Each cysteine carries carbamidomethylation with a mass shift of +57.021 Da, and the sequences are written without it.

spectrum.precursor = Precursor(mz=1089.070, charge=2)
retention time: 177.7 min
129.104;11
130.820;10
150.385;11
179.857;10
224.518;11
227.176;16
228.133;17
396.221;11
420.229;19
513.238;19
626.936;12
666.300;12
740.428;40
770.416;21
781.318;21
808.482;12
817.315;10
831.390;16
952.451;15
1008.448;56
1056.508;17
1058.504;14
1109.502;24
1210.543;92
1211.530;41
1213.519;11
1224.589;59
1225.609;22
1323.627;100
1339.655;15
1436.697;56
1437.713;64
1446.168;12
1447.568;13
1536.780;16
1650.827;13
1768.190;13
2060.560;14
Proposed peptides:
  ILATGANVILTTGGIDDMCLK selected as M+1 0.85
  ILATGAN[Deamidated]VILTTGGIDDMCLK 0.05
Either deamidation, or the instrument picked a heavier isotope.
Modified residues: only the fixed ones; Elemental formula: C93H162N24O31S2; Theoretical neutral mass: 2175.1279 Da; Matched intensity: 49%; Bond coverage: 9 of 20; Protein: T-complex protein 1 subunit alpha (TCP1, P17987); Species: Homo sapiens; Precursor neutral mass: 2176.125 Da (M+1 peak)
Annotated peaks for the leading candidate: 129.104 -> y1-H2O; 227.176 -> b2; 228.133 -> int. GGI; 420.229 -> y3; 666.300 -> y5; 740.428 -> b8; 781.318 -> y6; 1008.448 -> y9; 1109.502 -> y10; 1210.543 -> y11; 1323.627 -> y12; 1436.697 -> y13

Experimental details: Sample: Homo sapiens. The sample: material: cell line. The peptides result from digestion with trypsin. For these spectra the fragmentation method was HCD.